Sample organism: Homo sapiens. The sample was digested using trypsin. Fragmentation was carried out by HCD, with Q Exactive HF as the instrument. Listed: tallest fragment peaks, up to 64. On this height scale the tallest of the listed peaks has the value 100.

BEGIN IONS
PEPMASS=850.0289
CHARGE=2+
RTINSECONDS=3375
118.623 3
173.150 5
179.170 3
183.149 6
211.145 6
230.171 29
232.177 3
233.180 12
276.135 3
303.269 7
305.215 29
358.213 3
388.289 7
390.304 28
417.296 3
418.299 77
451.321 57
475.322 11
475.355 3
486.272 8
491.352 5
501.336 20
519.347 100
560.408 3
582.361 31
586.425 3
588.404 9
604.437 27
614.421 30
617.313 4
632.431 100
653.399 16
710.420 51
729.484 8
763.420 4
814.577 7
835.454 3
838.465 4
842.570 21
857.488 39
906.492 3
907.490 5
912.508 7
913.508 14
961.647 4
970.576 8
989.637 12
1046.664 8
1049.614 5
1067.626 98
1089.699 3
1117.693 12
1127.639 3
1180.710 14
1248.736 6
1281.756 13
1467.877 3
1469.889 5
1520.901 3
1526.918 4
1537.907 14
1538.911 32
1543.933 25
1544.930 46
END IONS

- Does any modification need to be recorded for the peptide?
  Yes. Modification entry: a TMTpro tag on the N-terminus and a TMTpro tag on K10.

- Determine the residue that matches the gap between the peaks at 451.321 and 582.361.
  The residue mass of methionine (M) is 131.040, which matches the gap of 131.040.

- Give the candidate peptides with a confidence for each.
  {"[TMTpro]-LTLPLFGAMK[TMTpro]": "99%"}

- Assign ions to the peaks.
  183.149 int. LP-CO, 211.145 int. LP, 276.135 int. FGA, 305.215 intact tag, 358.213 int. PLF, 390.304 a1, 418.299 b1, 451.321 y1, 486.272 int. PLFGA, 491.352 a2, 501.336 b2-H2O, 519.347 b2, 582.361 y2, 604.437 a3, 614.421 b3-H2O, 617.313 int. PLFGAM, 632.431 b3, 653.399 y3, 710.420 y4, 729.484 b4, 814.577 a5, 842.570 b5, 857.488 y5, 961.647 a6, 970.576 y6, 989.637 b6, 1046.664 b7, 1067.626 y7, 1089.699 a8, 1117.693 b8, 1180.710 y8, 1248.736 b9, 1281.756 y9